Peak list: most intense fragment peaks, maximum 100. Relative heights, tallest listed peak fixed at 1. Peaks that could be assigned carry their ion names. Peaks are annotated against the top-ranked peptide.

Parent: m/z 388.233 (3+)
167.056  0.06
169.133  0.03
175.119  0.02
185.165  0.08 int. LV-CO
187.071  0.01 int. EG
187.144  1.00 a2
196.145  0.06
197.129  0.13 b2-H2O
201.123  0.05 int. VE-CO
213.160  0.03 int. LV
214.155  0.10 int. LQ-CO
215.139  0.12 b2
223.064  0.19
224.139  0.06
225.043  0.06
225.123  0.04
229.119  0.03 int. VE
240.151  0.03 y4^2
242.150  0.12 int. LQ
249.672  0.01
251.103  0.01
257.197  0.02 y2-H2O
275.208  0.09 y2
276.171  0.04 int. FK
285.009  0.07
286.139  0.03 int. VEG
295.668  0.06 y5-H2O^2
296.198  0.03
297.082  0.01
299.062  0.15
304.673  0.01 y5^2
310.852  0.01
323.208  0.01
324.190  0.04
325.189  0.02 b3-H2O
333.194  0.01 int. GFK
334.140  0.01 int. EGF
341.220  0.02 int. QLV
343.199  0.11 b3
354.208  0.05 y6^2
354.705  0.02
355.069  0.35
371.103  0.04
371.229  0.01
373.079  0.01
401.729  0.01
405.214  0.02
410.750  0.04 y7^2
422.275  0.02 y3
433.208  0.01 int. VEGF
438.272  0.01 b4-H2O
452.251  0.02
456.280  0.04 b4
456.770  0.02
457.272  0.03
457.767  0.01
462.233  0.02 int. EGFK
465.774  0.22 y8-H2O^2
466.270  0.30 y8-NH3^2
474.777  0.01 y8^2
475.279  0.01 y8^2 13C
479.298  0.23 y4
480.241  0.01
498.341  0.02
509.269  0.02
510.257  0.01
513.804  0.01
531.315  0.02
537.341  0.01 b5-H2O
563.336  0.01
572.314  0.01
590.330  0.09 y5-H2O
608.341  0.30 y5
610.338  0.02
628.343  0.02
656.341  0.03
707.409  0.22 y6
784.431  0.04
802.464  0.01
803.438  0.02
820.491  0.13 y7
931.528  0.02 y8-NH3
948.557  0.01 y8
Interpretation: TLQLVEGFKK
Estimated confidence: 99%
Other candidates: none close
Elemental formula: C54H91N13O15; Intensity explained: 70%; Bond coverage: 7 of 9; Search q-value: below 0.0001; Precursor neutral mass: 1161.677 Da

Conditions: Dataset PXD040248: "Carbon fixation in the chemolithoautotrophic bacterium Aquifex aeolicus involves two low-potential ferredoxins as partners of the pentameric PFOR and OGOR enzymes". In terms of species, the sample is from Aquifex aeolicus. Conditions of this sample: strain: VF5; material: cells; medium: SME mineral medium with H2/CO2 and thiosulfate; time: late exponential phase; extract: soluble fraction. Peptides were generated by digestion with trypsin. Instrument and fragmentation method: Q Exactive, HCD.